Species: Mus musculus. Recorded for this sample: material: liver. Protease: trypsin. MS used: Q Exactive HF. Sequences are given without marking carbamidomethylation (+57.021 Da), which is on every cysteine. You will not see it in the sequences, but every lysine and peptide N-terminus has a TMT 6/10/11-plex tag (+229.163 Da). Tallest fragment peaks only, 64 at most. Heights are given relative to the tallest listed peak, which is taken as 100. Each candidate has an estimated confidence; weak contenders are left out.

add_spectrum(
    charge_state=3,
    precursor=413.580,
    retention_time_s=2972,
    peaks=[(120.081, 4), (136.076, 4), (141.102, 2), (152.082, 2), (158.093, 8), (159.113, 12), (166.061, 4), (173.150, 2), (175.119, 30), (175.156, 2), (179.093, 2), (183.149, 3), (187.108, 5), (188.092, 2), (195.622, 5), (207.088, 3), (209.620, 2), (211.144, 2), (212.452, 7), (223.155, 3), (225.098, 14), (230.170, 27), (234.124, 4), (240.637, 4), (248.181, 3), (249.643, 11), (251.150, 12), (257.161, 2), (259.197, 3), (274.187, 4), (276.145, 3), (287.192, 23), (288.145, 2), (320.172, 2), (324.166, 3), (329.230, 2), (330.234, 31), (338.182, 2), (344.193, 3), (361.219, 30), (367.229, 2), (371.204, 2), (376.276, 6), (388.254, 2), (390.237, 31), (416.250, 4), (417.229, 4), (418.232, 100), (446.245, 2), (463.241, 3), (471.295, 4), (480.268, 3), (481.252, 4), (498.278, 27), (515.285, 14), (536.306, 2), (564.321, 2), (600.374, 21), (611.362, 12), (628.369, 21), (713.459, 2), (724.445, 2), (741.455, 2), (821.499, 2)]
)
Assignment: GMPLLHSVR
Conf.: 99%
Modifications: only the fixed ones
Bond coverage: 8 of 8
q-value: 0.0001
Source protein: Long-chain fatty acid transport protein 5 (Slc27a5, Q4LDG0)
Protein's organism: Mus musculus
Residues whose order the peaks leave open: none
Peak assignments:
  175.119 y(1)
  274.187 y(2)
  361.219 y(3)
  498.278 y(4)
  249.643 y(4)^2
  611.362 y(5)
  724.445 y(6)
  821.499 y(7)
  287.192 b(1)
  418.232 b(2)
  515.285 b(3)
  628.369 b(4)
  741.455 b(5)
  158.093 y(1)-NH3
  257.161 y(2)-NH3
  344.193 y(3)-NH3
  480.268 y(4)-H2O
  481.252 y(4)-NH3
  240.637 y(4)-H2O^2
  259.197 a(1)
  390.237 a(2)
  600.374 a(4)
  713.459 a(5)
  159.113 SV-CO internal
  183.149 PL-CO internal
  187.108 SV internal
  207.088 HS-H2O internal
  211.144 PL internal
  223.155 LH-CO internal
  225.098 HS internal
  251.150 LH internal
  320.172 LHS-H2O internal
  324.166 HSV internal
  338.182 LHS internal
  230.170 intact tag